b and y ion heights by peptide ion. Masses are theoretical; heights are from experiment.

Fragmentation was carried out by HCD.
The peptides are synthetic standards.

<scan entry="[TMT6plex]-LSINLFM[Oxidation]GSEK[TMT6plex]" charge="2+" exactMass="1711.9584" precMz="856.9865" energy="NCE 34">
<mz>343.254 376.276 430.286 472.241 505.318 543.370 592.350 649.372 657.413 770.497 796.407 917.566 943.476 1056.560 1064.601 1121.623 1170.603 1283.687 1337.697 1370.719</mz>
<intensity>100 76 85 2 22 45 13 46 60 51 11 25 11 4 4 2 7 3 2 5</intensity>
<annotation>"b1" "y1" "b2" "y6²⁺" "y2" "b3" "y3" "y4" "b4" "b5" "y5" "b6" "y6" "y7" "b7" "b8" "y8" "y9" "b10" "y10"</annotation>
</scan>

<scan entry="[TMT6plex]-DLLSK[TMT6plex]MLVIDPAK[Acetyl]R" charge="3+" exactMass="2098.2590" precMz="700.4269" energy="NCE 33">
<mz>345.197 458.281 508.331 513.314 571.365 573.852 628.341 630.393 658.397 679.928 736.470 741.425 764.958 793.983 821.500 840.494 878.028 953.578 963.081</mz>
<intensity>4 2 5 96 2 8 2 14 1 17 7 3 2 100 1 2 4 1 1</intensity>
<annotation>"b1" "b2" "b5²⁺" "y4" "b3" "b6²⁺" "y5" "b7²⁺" "b4" "b8²⁺" "b9²⁺" "y6" "y11²⁺" "b10²⁺" "y12²⁺" "y7" "b12²⁺" "y8" "b13²⁺"</annotation>
</scan>

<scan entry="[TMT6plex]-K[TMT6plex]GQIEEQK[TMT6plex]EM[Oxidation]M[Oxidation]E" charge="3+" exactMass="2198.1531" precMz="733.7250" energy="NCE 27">
<mz>148.060 294.218 295.096 386.758 442.131 443.300 507.821 528.749 572.342 636.372 815.001 879.522 953.040 1056.490 1185.533</mz>
<intensity>22 20 35 29 27 69 100 15 96 62 56 42 18 16 16</intensity>
<annotation>"y1" "b1²⁺" "y2" "b3²⁺" "y3" "b4²⁺" "b5²⁺" "y6²⁺" "b6²⁺" "b7²⁺" "b8²⁺" "b9²⁺" "b10²⁺" "y6" "y7"</annotation>
</scan>

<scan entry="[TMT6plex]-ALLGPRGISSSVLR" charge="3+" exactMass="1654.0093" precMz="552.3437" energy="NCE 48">
<mz>175.119 288.203 301.207 387.271 414.291 419.279 447.790 474.303 504.332 527.375 536.317 547.848 561.336 564.828 584.397 591.364 634.880 648.367 677.912 681.450 684.414 740.956 761.452 818.473 1181.720 1268.752</mz>
<intensity>100 8 57 3 77 7 3 7 4 34 2 6 10 5 39 10 18 28 2 1 3 2 4 20 2 1</intensity>
<annotation>"y1" "y2" "b1" "y3" "b2" "b6²⁺" "b7²⁺" "y4" "b8²⁺" "b3" "y10²⁺" "b9²⁺" "y5" "y11²⁺" "b4" "b10²⁺" "b11²⁺" "y6" "y13²⁺" "b5" "b12²⁺" "b13²⁺" "y7" "y8" "b10" "b11"</annotation>
</scan>

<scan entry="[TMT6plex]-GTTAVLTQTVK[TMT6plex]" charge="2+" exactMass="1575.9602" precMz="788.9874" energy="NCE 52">
<mz>287.192 376.276 388.239 475.344 489.287 560.324 576.392 659.393 704.450 772.477 873.524</mz>
<intensity>42 35 56 9 94 100 4 35 1 8 2</intensity>
<annotation>"b1" "y1" "b2" "y2" "b3" "b4" "y3" "b5" "y4" "b6" "b7"</annotation>
</scan>